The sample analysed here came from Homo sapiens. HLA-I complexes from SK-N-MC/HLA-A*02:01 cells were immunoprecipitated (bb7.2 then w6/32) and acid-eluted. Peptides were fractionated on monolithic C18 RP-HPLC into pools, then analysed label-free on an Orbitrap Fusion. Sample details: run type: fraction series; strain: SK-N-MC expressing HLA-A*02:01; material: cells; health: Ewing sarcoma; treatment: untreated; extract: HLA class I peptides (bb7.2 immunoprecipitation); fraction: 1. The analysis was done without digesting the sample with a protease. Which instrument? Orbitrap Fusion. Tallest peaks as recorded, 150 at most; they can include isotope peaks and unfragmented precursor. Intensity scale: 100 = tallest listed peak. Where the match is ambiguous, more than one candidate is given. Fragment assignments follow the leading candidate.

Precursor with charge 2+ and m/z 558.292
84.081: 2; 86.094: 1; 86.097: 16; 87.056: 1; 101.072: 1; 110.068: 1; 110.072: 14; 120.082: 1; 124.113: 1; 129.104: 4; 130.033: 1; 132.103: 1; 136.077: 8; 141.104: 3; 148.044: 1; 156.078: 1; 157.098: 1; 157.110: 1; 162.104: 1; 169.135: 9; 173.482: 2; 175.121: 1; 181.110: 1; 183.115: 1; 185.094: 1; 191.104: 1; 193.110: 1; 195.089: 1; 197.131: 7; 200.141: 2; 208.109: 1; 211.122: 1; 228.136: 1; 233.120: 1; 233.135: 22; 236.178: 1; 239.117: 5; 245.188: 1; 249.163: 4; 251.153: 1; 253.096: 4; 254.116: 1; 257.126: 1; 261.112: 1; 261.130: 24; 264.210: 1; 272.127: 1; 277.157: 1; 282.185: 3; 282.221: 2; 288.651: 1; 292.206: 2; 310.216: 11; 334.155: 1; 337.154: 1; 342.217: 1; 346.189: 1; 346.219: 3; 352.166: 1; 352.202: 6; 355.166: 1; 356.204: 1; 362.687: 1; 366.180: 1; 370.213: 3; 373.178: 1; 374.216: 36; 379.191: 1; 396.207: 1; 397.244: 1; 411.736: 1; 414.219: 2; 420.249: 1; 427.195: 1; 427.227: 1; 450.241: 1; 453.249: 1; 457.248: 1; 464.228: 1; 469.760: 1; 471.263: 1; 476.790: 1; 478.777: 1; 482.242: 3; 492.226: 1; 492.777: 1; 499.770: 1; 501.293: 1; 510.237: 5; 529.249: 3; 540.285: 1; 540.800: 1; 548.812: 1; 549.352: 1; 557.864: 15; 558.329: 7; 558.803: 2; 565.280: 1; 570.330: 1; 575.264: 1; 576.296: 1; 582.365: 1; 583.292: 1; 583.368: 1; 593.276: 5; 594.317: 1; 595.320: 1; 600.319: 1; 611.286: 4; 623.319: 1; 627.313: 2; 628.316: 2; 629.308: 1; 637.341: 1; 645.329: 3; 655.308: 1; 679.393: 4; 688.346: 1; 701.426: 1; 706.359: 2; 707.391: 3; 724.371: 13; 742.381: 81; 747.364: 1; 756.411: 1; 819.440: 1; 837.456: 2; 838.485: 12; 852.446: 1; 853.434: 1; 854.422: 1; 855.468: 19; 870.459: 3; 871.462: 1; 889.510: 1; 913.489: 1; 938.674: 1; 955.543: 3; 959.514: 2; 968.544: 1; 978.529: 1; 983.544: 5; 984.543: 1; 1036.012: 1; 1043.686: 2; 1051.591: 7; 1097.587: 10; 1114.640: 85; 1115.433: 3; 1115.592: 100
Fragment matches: p = 1115.592, y7 = 742.381, b3 = 374.216, b2 = 261.130, a2 = 233.135, y8 = 855.468, imm L/I = 86.097, imm H = 110.072, y7-H2O = 724.371, b3-CH4SO = 310.216, b2-CH4SO = 197.131, y3-H2O = 352.202, int TH = 239.117, int PSSTH = 510.237, int PSSTHT = 611.286, y3 = 370.213, b6 = 645.329, a3 = 346.219, y8-H2O = 837.456, b3-H2O = 356.204, int PS = 185.094, int PSS-H2O = 254.116, y1 = 132.103, y9 = 968.544, b8-CH4SO = 819.440, int TH-CO = 211.122, y4-H2O = 453.249, int PS-CO = 157.098, int PSST = 373.178, y7-H2O^2+ = 362.687, int PSS = 272.127
Best hit: M(+15.99)LLPSSTHTI (confident, 99%)
Modified residues: oxidation on M1; Calculated monoisotopic mass: 1114.5692 Da; Bonds covered: 6 of 9
Apparently also in the isolation window: YLHDVKNIL, charge 2, m/z 557.82; its peaks: y2 = 245.188, b2 = 277.157, b3 = 414.219, b4 = 529.249, b5 = 628.316, y6 = 701.426, b6 = 756.411, y7 = 838.485, b7 = 870.459, b8 = 983.544